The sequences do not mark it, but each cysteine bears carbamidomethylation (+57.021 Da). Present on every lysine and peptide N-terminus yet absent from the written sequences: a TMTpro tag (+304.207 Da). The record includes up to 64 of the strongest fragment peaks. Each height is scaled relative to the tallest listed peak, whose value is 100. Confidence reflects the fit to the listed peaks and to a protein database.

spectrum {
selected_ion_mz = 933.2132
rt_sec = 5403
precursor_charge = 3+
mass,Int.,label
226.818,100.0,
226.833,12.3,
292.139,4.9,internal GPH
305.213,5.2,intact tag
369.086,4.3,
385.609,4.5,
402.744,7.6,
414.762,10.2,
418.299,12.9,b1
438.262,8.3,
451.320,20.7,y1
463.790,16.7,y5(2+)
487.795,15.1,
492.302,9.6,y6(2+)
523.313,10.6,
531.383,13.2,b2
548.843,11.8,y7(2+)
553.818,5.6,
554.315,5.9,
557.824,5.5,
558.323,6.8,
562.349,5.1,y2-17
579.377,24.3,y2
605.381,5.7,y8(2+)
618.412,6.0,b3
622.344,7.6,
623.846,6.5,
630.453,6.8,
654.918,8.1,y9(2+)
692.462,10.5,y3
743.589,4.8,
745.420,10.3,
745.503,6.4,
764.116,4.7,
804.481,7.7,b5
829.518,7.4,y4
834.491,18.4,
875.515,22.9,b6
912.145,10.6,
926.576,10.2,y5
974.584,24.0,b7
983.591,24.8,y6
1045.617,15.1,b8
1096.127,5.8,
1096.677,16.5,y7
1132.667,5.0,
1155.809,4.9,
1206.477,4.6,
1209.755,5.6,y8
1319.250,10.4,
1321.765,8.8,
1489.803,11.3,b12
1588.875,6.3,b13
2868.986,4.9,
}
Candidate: LISEGAVASELDVIIGPHIQK [near certain, 99%]
Mods: only the fixed ones | Calculated mass: 2796.6246 Da | Neutral mass: 2796.618 Da | Order not fixed by the main ion series: E4-G5, S9-D12

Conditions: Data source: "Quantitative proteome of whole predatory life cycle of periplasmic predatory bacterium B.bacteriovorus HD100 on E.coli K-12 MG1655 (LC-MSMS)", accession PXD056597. The sample was sourced from Bdellovibrio bacteriovorus HD100. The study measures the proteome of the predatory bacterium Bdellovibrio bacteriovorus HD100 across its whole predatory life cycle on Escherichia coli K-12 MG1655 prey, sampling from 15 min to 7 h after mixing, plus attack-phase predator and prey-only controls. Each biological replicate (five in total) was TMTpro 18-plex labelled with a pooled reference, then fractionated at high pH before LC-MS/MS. The enzyme used for digestion was trypsin. Instrument: Orbitrap Fusion Lumos.